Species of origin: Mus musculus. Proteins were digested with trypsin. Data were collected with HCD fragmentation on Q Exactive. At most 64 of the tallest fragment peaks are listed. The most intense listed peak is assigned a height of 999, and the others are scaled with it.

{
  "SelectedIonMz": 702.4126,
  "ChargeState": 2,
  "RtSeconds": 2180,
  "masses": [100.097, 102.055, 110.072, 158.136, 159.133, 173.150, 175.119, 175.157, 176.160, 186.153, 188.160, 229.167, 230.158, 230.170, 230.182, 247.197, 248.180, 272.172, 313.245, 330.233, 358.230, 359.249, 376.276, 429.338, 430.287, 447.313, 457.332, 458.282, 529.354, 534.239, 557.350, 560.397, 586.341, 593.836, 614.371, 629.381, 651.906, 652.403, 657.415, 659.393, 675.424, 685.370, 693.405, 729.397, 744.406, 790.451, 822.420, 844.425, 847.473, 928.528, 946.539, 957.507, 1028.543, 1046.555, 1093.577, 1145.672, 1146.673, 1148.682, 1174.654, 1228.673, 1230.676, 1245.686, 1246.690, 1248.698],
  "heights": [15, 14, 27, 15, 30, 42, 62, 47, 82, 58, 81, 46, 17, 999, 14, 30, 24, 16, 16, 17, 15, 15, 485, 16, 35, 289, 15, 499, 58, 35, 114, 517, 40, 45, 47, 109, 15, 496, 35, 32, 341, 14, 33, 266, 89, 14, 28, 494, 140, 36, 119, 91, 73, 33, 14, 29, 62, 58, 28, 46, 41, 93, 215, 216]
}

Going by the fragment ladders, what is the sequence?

Taking the precursor at m/z 702.4126 with its charge of 2+, we get a neutral mass of 1402.811 Da.

The y ions, taken from the C-terminus, build up from water plus a proton (19.018):
y1 376.276: +357.258 = K(+229.16)
y2 447.313: +71.037 = A
y3 560.397: +113.084 = L/I
y4 675.424: +115.027 = D
y5 790.451: +115.027 = D
y6 847.473: +57.022 = G
y7 946.539: +99.066 = V
From the last y ion to the intact peptide (MH+): 457.28 = a gap consistent with D + L/I, or E + V, after taking off the terminal +229.16

b series read N-terminus first; origin at a proton (1.007):
b 458.282: +457.275 = a gap consistent with D + L/I, or E + V, or M + P, after taking off the terminal +229.16
b 557.350: +99.068 = V
b 614.371: +57.021 = G
b 729.397: +115.026 = D
b 844.425: +115.028 = D
b 957.507: +113.082 = L/I
b 1028.543: +71.036 = A
Subtracting water and the last b ion from MH+: 357.26 = K(+229.16)

Together the steps give (457.275 Da)VGDDLAK(tmt), with each open stretch written as its mass. Any L could be I.

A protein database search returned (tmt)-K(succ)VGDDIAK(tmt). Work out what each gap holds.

Gap 457.275 -> (tmt)-K(succ) (457.274)
The whole peptide comes to 1402.807 Da, against 1402.811 measured.

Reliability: 90%
Assigned peaks: 230.170 intact tag | 359.249 y1-NH3 | 376.276 y1 | 430.287 a1 | 447.313 y2 | 458.282 b1 | 529.354 a2 | 557.350 b2 | 560.397 y3 | 614.371 b3 | 657.415 y4-H2O | 675.424 y4 | 693.405 precursor-H2O++ | 729.397 b4 | 790.451 y5 | 844.425 b5 | 847.473 y6 | 928.528 y7-H2O | 946.539 y7 | 957.507 b6 | 1028.543 b7